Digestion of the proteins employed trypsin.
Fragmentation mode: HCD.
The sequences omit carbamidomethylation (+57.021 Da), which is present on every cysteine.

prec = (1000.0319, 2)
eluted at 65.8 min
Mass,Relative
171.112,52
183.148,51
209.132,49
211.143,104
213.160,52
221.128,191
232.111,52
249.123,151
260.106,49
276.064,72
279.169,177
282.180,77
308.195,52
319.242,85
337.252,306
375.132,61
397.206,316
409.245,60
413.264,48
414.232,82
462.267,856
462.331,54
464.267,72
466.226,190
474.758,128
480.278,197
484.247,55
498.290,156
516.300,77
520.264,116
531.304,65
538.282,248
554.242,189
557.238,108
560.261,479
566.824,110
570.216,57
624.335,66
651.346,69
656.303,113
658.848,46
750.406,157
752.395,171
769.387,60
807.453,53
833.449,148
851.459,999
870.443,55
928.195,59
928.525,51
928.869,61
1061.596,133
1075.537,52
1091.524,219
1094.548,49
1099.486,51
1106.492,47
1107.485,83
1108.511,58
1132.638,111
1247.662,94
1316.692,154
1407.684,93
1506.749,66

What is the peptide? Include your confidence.
  TPPLGSAQVPLADCVLTFL, 99%

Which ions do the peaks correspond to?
[(279.169, "y2"), (409.245, "b4"), (624.335, "b7"), (752.395, "b8"), (851.459, "b9"), (1061.596, "b11"), (1132.638, "b12"), (1247.662, "b13"), (1407.684, "b14"), (1506.749, "b15"), (833.449, "b9-H2O"), (171.112, "a2"), (282.180, "int PLA"), (308.195, "int PPL"), (375.132, "int DCV"), (397.206, "int PLAD"), (557.238, "int PLADC"), (656.303, "int PLADCV")]

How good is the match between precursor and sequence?
Referenced to the computed m/z of 1000.0321, the error is -0.2 ppm.

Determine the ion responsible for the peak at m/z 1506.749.
At m/z 1506.749: b15, corresponding to the first 15 residues (TPPLGSAQVPLADCV), charge 1+.

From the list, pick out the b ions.
b4, b7, b8, b9, b11, b12, b13, b14 and b15.

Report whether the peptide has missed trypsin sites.
None present.